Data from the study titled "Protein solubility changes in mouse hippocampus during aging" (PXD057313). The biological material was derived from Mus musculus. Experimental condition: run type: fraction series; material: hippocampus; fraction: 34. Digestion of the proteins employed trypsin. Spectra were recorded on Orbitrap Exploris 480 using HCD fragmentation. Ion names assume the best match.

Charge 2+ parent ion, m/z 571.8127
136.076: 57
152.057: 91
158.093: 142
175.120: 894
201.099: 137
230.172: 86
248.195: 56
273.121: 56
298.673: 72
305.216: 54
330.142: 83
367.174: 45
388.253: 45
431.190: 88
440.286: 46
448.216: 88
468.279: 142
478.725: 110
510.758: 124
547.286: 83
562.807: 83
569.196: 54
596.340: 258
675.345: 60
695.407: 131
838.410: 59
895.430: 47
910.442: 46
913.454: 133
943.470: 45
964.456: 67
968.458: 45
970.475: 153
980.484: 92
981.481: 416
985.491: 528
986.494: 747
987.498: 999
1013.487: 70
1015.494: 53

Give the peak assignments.
136.076 Imm-Y | 158.093 y1-NH3 | 175.120 y1 | 273.121 y2-NH3 | 305.216 intact tag | 330.142 y3-NH3 | 431.190 y4-NH3 | 440.286 a1 | 448.216 y4 | 468.279 b1 | 547.286 y5 | 562.807 precursor-H2O++ | 596.340 b2 | 675.345 y6 | 695.407 b3

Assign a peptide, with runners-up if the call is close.
[TMTpro]-YQVTGDR, 98%

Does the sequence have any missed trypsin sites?
None.

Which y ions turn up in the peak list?
y1, y4, y5 and y6.

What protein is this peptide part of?
m7GpppX diphosphatase (Dcps, Q9DAR7), residues 255 to 261.

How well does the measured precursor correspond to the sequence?
The mass error is +4.9 ppm, as the calculated m/z is 571.8099.